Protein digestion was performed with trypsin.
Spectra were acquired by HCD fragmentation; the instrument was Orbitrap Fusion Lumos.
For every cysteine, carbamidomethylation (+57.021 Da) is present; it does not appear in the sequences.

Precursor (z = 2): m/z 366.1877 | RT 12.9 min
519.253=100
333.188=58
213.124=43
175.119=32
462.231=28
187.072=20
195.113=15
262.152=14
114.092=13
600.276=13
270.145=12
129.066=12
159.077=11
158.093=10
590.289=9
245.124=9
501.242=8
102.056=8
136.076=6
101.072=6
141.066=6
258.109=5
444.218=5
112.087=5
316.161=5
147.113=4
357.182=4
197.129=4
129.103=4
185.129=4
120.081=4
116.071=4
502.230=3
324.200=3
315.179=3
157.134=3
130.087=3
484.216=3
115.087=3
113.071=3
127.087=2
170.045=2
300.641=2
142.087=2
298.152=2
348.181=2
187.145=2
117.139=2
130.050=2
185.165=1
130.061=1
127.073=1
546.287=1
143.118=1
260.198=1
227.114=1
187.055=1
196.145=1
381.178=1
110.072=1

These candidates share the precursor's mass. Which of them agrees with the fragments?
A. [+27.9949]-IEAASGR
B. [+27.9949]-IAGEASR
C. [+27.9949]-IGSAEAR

(B)
The b and y ions that match come to 3 for A, 9 for B and 4 for C.

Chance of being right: 90%
Fragment annotation:
* 101.072 = AG-CO internal
* 102.056 = imm(E)
* 112.087 = imm(R-NH3)
* 114.092 = a1
* 129.066 = AG internal
* 141.066 = AS-H2O internal
* 142.087 = b1
* 158.093 = y1-NH3
* 159.077 = AS internal
* 175.119 = y1
* 185.129 = a2
* 187.072 = GE internal
* 195.113 = b2-H2O
* 213.124 = b2
* 245.124 = y2-NH3
* 258.109 = AGE internal
* 262.152 = y2
* 270.145 = b3
* 315.179 = y3-H2O
* 316.161 = y3-NH3
* 333.188 = y3
* 357.182 = p-H2O^2+
* 381.178 = b4-H2O
* 444.218 = y4-H2O
* 462.231 = y4
* 501.242 = y5-H2O
* 502.230 = y5-NH3
* 519.253 = y5
* 590.289 = y6